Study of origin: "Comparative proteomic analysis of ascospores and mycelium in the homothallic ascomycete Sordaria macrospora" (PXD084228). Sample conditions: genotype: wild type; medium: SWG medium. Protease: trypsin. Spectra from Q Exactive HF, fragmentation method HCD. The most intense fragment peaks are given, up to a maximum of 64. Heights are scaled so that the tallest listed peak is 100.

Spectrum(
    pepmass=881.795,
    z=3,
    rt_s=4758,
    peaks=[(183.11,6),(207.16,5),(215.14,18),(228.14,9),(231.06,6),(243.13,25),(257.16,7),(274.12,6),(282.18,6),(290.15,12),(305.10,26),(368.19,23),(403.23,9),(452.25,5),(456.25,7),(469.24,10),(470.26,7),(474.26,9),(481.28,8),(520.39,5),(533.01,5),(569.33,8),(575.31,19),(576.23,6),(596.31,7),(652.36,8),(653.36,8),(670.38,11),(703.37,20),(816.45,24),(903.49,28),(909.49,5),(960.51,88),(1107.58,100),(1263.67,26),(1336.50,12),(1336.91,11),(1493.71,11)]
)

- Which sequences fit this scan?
  * ELLNVTPAAQIDDGVFGSLQTAIDR | near certain, 99%

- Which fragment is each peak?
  {"290.15": "y2", "403.23": "y3", "474.26": "y4", "575.31": "y5", "703.37": "y6", "816.45": "y7", "903.49": "y8", "452.25": "y8(2+)", "960.51": "y9", "1107.58": "y10", "1263.67": "y12", "243.13": "b2", "470.26": "b4", "569.33": "b5", "670.38": "b6", "652.36": "b6-H2O", "215.14": "a2", "228.14": "internal LN", "231.06": "internal DD", "368.19": "internal PAAQ", "481.28": "internal PAAQI"}

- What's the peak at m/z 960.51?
  That peak, m/z 960.51, is y9: the last 9 residues (GSLQTAIDR), charge 1+.

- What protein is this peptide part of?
  Glucose-methanol-choline oxidoreductase C-terminal domain-containing protein (SMACR_07194, A0A8S8ZTV7), residues 199 to 223.